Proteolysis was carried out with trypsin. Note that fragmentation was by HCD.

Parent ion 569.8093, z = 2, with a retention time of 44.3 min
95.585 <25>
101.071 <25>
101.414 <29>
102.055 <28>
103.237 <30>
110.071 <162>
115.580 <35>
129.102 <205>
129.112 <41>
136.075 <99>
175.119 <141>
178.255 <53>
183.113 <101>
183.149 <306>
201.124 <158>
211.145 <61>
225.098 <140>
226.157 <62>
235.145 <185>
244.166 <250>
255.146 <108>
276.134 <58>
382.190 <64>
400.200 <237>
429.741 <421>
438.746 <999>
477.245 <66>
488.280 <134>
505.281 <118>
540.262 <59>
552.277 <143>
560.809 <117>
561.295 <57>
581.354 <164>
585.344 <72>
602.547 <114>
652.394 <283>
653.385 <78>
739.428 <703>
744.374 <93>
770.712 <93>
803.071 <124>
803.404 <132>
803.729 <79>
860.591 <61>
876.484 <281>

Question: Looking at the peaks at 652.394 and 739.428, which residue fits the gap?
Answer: The gap is 87.034, which matches serine (S), residue mass 87.032.

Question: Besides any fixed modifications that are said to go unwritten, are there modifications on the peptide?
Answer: No, none to report.

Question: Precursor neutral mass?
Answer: 1137.604 Da = 2 × (m/z − 1.00728).

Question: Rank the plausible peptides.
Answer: YVHSAGVIHR, 99%

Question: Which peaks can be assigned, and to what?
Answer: 175.119 y1; 581.354 y5; 652.394 y6; 739.428 y7; 876.484 y8; 438.746 y8^2; 488.280 y9^2; 400.200 b3; 429.741 y8-H2O^2; 382.190 b3-H2O; 540.262 b5-H2O; 235.145 a2; 560.809 p-H2O^2; 561.295 p-NH3^2; 225.098 int(HS); 110.071 immonium H; 136.075 immonium Y

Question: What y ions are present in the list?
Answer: y1, y5, y6, y7, y8 and y9.

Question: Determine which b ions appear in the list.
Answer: b3.

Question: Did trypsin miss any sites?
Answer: No.